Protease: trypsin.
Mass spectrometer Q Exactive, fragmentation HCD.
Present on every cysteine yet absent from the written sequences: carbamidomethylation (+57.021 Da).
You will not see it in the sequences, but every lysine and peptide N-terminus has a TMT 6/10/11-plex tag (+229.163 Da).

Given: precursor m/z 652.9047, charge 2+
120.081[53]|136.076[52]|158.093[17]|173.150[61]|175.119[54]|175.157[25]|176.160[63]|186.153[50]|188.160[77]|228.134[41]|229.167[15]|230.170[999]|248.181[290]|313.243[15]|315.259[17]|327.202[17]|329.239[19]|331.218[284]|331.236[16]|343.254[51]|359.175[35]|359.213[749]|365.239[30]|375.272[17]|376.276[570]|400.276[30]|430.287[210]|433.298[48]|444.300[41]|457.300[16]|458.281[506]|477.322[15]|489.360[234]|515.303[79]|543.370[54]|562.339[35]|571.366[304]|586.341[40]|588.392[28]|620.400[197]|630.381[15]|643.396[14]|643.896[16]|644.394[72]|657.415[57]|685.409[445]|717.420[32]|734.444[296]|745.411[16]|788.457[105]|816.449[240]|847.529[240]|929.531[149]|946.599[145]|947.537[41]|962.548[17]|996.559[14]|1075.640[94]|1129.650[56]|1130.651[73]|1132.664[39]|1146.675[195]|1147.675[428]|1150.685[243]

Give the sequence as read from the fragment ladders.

At charge 2+, a precursor m/z of 652.9047 gives a neutral mass of 1303.795 Da.

y ladder (C-terminus first), start = water + proton (19.018):
y1 376.276: +357.258 = K(+229.16)
y2 489.360: +113.084 = L/I
y3 620.400: +131.040 = M
y4 734.444: +114.044 = N
y5 847.529: +113.085 = L/I
y6 946.599: +99.070 = V
MH+ minus the last y ion: 358.20 = E with the terminal +229.16

b series, read from the N-terminus, starting from a proton (1.007):
b1 359.213: +358.206 = E with the terminal +229.16
b2 458.281: +99.068 = V
b3 571.366: +113.085 = L/I
b4 685.409: +114.043 = N
b5 816.449: +131.040 = M
b6 929.531: +113.082 = L/I
Delta mass, final b ion to full peptide (MH+ minus water): 357.26 = K(+229.16)

The sequence assigned to this spectrum is EVLNMLK, and its computed mass is 1303.794 Da. The mass differences alone cannot distinguish L from I.

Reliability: very strong
Ion assignments:
230.170 → intact tag
359.213 → b1
376.276 → y1
458.281 → b2
685.409 → b4
571.366 → b3
734.444 → y4
331.218 → a1
816.449 → b5
847.529 → y5
489.360 → y2
430.287 → a2
620.400 → y3
929.531 → b6
946.599 → y6
788.457 → a5
644.394 → p-NH3++
657.415 → a4
543.370 → a3
228.134 → LN internal
359.175 → LNM internal
717.420 → y4-NH3
327.202 → VLN internal
643.896 → p-H2O++